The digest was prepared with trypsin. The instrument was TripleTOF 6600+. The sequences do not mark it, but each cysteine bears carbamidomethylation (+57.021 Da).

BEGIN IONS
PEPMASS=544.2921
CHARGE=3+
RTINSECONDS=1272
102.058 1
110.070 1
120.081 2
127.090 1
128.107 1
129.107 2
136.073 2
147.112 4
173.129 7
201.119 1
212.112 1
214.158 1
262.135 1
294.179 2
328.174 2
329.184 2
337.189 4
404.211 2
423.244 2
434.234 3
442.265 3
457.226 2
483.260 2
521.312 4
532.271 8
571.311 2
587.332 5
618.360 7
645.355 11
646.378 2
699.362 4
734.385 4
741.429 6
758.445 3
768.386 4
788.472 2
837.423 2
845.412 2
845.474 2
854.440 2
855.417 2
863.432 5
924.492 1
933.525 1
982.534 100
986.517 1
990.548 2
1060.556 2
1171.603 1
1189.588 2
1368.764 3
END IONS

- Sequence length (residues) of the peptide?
  It has 16 residues.

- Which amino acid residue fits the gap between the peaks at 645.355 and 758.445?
  The gap amounts to 113.090; the matching residue is leucine or isoleucine (L/I) at residue mass 113.084.

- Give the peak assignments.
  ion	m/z
y1	147.112
y2	262.135
y4	404.211
y5	532.271
y6	645.355
y7	758.445
y8	845.474
y8++	423.244
y11	1060.556
y12	1189.588
b3	329.184
b4	442.265
b5	571.311
b7	699.362
b10	986.517
y12-H2O	1171.603
b8-H2O	768.386
b9-H2O	855.417
a2	173.129

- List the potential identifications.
  TVQIEAGSSIIQAADK, 99%

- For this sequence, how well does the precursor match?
  Error -1.8 ppm vs. calculated m/z 544.2931.

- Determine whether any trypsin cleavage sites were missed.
  There are none.

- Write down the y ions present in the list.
  y1, y2, y4, y5, y6, y7, y8, y11 and y12.

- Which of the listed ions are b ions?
  b3, b4, b5, b7 and b10.